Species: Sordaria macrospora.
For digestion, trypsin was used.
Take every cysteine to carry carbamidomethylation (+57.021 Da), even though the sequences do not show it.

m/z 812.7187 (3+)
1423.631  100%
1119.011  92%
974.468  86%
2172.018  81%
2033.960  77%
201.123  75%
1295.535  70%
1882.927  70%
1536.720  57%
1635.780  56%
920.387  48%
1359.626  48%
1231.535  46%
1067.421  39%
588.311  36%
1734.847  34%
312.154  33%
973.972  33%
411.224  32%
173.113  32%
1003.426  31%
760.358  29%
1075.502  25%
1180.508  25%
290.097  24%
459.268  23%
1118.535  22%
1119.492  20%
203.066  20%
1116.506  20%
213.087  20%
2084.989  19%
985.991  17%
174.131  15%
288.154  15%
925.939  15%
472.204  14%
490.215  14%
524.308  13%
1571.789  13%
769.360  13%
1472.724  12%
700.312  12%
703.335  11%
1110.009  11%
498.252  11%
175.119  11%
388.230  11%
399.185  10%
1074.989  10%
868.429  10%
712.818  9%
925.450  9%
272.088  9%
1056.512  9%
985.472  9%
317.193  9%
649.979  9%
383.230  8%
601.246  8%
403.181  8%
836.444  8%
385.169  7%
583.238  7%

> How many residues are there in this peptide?
A total of 23 residues.

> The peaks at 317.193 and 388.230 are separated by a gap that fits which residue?
The peaks are 71.037 apart, matching alanine (A) with residue mass 71.037.

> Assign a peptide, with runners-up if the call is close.
SLSDSPDVVIKDIM(ox)CGDEAAAAR
Confidence in the match: secure, 99%

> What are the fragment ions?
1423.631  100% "y13+"
1119.011  92% "?"
974.468  86% "?"
2172.018  81% "y21-CH4SO+"
2033.960  77% "y19+"
201.123  75% "b2+"
1295.535  70% "y12+"
1882.927  70% "y18-CH4SO+"
1536.720  57% "y14+"
1635.780  56% "y15+"
920.387  48% "y9+"
1359.626  48% "y13-CH4SO+"
1231.535  46% "y12-CH4SO+"
1067.421  39% "y10+"
588.311  36% "y6+"
1734.847  34% "y16+"
312.154  33% "internal-PDV"
973.972  33% "y18++"
411.224  32% "internal-PDVV"
173.113  32% "?"
1003.426  31% "y10-CH4SO+"
760.358  29% "y8+"
1075.502  25% "?"
1180.508  25% "y11+"
290.097  24% "internal-SDS"
459.268  23% "y5+"
1118.535  22% "?"
1119.492  20% "?"
203.066  20% "internal-SD"
1116.506  20% "y11-CH4SO+"
213.087  20% "internal-PD"
2084.989  19% "y20-CH4SO+"
985.991  17% "?"
174.131  15% "?"
288.154  15% "b3+"
925.939  15% "?"
472.204  14% "b5-H2O+"
490.215  14% "b5+"
524.308  13% "internal-PDVVI"
1571.789  13% "y15-CH4SO+"
769.360  13% "?"
1472.724  12% "y14-CH4SO+"
700.312  12% "?"
703.335  11% "y7+"
1110.009  11% "y21-NH3++"
498.252  11% "?"
175.119  11% "y1+"
388.230  11% "y4+"
399.185  10% "internal-SPDV"
1074.989  10% "y20++"
868.429  10% "?"
712.818  9% "?"
925.450  9% "y17++"
272.088  9% "internal-SDS-H2O"
1056.512  9% "?"
985.472  9% "?"
317.193  9% "y3+"
649.979  9% "?"
383.230  8% "?"
601.246  8% "?"
403.181  8% "b4+"
836.444  8% "?"
385.169  7% "b4-H2O+"
583.238  7% "?"

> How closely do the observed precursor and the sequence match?
Against the calculated m/z of 812.7176, the error is +1.4 ppm.